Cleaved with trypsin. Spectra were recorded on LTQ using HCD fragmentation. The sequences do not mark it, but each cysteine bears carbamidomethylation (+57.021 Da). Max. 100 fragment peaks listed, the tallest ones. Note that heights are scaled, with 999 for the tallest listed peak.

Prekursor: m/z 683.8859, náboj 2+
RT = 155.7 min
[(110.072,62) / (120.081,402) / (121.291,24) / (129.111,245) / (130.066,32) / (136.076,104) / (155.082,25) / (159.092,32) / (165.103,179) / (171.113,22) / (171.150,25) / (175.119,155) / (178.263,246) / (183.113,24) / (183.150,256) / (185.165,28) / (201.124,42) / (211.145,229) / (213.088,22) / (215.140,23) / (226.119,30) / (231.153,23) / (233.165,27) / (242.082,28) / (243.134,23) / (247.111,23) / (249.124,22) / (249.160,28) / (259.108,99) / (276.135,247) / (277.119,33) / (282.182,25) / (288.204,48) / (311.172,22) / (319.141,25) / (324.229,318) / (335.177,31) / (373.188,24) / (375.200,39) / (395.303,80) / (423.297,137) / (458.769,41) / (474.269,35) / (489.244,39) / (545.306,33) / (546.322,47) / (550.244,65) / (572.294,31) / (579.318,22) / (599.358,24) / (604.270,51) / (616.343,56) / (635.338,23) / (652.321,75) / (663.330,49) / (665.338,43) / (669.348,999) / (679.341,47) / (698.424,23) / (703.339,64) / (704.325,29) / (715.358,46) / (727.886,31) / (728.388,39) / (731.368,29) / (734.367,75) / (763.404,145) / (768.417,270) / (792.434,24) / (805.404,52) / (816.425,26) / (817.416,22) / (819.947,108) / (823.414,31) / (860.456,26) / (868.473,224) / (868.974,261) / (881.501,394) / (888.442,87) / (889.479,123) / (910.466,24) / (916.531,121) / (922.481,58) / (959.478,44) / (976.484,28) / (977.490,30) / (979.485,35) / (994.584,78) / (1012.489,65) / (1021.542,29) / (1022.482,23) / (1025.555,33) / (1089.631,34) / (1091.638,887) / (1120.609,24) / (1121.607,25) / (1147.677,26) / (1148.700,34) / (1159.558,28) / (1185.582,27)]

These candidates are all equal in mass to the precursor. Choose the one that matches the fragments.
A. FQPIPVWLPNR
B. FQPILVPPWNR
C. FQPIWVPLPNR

Answer: B, FQPILVPPWNR.

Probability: 99%
Marked peaks:
mz,ion
669.348,y5
1091.638,y9
120.081,F immonium
881.501,y7
324.229,internal PIL
768.417,y6
183.150,internal PI-CO
276.135,b2
211.145,internal PI
175.119,y1
423.297,internal PILV
259.108,b2-NH3
994.584,y8
652.321,y5-NH3
546.322,y9^2
159.092,W immonium
335.177,y5^2
572.294,y4
226.119,internal QP
373.188,b3
599.358,b5
698.424,b6